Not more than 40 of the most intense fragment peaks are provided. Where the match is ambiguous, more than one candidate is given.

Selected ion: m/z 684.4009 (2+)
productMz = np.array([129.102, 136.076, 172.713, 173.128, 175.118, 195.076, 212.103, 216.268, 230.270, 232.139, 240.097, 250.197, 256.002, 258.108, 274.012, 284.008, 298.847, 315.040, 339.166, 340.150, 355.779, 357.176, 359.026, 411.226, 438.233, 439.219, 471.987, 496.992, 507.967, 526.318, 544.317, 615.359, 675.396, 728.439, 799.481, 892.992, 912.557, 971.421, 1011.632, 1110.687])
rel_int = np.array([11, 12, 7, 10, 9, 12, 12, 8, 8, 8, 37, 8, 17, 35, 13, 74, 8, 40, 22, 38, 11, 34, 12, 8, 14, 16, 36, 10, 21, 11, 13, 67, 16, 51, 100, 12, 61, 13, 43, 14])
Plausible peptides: {"QEVVIALAQAIGR": "confident, 99%"}
Modified residues: none
Calculated monoisotopic mass: 1366.7932 Da
Precursor error: -4.4 ppm
Explained intensity: 61%
Backbone bonds with an ion: 9 of 12
Source protein: Ras association domain-containing protein 8 (RASSF8, Q8NHQ8)
Organism: Homo sapiens
Residues the ladder does not order: Q1-E2, Q9-I11
Annotated peaks:
y(1)+	175.118
y(2)+	232.139
b(2)-H2O+	240.097
b(2)+	258.108
b(3)-H2O+	339.166
b(3)-NH3+	340.150
b(3)+	357.176
b(4)-H2O+	438.233
b(4)-NH3+	439.219
y(5)+	544.317
y(6)+	615.359
precursor-H2O++	675.396
y(7)+	728.439
y(8)+	799.481
y(9)+	912.557
y(10)+	1011.632
y(11)+	1110.687

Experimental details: The biological material was derived from Homo sapiens. Fragmentation was carried out by HCD.